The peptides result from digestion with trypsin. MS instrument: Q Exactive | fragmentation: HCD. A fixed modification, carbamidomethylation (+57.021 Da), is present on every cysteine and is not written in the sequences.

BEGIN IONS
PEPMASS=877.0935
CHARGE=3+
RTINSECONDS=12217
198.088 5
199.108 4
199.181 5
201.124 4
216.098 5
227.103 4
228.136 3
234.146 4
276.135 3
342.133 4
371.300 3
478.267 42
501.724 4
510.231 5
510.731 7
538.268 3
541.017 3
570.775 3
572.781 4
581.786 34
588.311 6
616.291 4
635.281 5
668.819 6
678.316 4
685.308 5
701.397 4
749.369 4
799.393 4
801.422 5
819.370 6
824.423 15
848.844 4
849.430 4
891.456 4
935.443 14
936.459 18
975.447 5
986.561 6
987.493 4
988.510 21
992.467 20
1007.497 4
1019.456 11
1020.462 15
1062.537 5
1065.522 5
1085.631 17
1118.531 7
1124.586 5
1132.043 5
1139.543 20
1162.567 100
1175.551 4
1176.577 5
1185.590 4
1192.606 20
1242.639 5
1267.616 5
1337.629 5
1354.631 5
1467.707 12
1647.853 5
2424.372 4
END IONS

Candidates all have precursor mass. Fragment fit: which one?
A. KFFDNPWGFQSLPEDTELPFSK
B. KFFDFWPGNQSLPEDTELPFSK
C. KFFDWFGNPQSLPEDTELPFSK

Candidate A: KFFDNPWGFQSLPEDTELPFSK. Match counts for b and y ions: 13 for A, 10 for B and 10 for C.

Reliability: 99%
Annotated peaks:
ion	m/z
internal QS-H2O	198.088
internal PE-CO	199.108
internal SL	201.124
internal QS	216.098
internal PE	227.103
y2	234.146
internal FQ	276.135
internal PED	342.133
y4	478.267
b4	538.268
y10-H2O++	572.781
y10++	581.786
internal PWGFQ	616.291
b5-NH3	635.281
b11-H2O++	668.819
internal PEDTEL	685.308
b6	749.369
b7	935.443
y8	936.459
b8-NH3	975.447
b8	992.467
y9	1065.522
b9	1139.543
y10	1162.567
b11	1354.631
b12	1467.707